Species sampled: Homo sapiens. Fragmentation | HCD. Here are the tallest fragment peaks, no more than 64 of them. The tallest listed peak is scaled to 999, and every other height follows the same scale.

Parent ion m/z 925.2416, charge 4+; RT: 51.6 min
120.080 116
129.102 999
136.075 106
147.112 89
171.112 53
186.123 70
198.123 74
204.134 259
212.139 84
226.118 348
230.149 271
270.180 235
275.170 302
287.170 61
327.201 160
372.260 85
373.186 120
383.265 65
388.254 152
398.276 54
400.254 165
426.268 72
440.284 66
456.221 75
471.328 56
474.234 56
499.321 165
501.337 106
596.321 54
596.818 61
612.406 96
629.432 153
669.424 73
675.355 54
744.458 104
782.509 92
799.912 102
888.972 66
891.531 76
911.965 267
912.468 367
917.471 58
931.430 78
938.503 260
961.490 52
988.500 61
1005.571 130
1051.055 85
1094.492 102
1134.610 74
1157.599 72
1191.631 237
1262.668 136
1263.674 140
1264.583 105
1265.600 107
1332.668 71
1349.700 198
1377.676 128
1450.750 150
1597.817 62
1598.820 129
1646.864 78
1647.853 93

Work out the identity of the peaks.
y1 147.11
y2 204.13
y3 275.17
y4 388.25
y5 501.34
y6 629.43
y7 744.46
y8 891.53
y9 1005.57
y10 1134.61
y11 1191.63
y11++ 596.32
y12 1262.67
y13 1349.70
y13++ 675.36
y14 1450.75
y15 1597.82
y17++ 911.97
b2 230.15
b3 287.17
b4 400.25
b5 499.32
b6 612.41
b7 669.42
b8 782.51
b16++ 888.97
b17++ 938.50
b19++ 1051.06
y1-H2O 129.10
y2-H2O 186.12
y13-NH3 1332.67
b2-H2O 212.14
a4 372.26
a5 471.33
int. GL 171.11
int. PQ-CO 198.12
int. PQ 226.12
int. GLV 270.18
int. PQF 373.19
int. GLVL 383.27
int. KGLV 398.28
int. PQFT 474.23
immonium F 120.08
immonium Y 136.08
y11++ isotope 596.82
y17++ isotope 912.47
y12 isotope 1263.67

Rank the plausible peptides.
TKGLVLGIYSKEKEDDVPQFTSAGENFDKLLAGK [secure]

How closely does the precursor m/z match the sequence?
Calculated m/z 925.2385 implies an error of +3.3 ppm.

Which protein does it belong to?
Cytosol aminopeptidase (LAP3, P28838), residues 33 to 66.

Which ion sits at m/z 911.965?
mz=911.965; ion=y17++; description=the last 17 residues (PQFTSAGENFDKLLAGK), charge 2+